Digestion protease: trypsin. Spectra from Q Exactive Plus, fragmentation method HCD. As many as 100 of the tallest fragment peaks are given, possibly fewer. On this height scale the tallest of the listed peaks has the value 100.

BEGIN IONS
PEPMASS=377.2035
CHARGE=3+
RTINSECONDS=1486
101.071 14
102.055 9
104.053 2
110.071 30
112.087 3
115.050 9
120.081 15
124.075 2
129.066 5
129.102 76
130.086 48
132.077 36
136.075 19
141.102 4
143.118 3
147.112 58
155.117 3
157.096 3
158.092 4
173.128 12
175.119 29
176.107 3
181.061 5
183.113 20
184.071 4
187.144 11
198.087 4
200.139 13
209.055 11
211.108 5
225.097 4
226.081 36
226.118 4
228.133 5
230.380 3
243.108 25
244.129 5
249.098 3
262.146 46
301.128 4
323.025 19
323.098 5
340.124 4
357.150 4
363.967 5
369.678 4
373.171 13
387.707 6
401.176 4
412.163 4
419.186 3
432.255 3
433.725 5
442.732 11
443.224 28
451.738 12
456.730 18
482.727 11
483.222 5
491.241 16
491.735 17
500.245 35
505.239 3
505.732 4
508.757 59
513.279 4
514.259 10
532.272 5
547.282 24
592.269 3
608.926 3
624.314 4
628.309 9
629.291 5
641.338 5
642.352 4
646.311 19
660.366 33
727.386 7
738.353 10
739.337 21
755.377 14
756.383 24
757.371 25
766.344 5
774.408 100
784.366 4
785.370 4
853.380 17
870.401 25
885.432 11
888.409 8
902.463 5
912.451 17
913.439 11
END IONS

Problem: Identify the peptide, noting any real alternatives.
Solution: INQNLREDK
ID confidence: 99%
Close rivals: none found

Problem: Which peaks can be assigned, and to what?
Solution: 101.07 is imm Q | 102.06 is imm E | 112.09 is imm R-NH3 | 129.10 is y1-H2O+ | 130.09 is y1-NH3+ | 147.11 is y1+ | 200.14 is a2+ | 211.11 is b2-NH3+ | 228.13 is b2+ | 244.13 is y2-H2O+ | 357.15 is internal NQN | 373.17 is y3-H2O+ | 387.71 is y6++ | 401.18 is internal RED | 442.73 is y7-H2O++ | 443.22 is y7-NH3++ | 451.74 is y7++ | 500.25 is y8-NH3++ | 508.76 is y8++ | 513.28 is internal NLRE | 514.26 is internal LRED | 547.28 is y4+ | 642.35 is y5-H2O+ | 660.37 is y5+ | 774.41 is y6+ | 885.43 is y7-NH3+ | 902.46 is y7+